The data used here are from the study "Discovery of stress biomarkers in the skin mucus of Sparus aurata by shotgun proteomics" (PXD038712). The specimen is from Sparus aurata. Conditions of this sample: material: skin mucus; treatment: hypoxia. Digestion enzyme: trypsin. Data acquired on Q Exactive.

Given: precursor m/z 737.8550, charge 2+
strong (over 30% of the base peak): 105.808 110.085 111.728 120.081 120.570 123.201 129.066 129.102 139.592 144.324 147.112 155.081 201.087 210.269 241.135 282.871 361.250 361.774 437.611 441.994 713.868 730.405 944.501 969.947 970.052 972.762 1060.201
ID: AGAESDDVNVLQEK
How sure: strong
PTMs: none; Chemical formula: C60H99N17O26; Calculated monoisotopic mass: 1473.6947 Da; Explained intensity: 23%; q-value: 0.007; Precursor neutral mass: 1473.695 Da
Labelled peaks:
* 147.112 = y1
* 730.405 = y6
* 944.501 = y8
* 129.066 = b2
* 129.102 = y1-H2O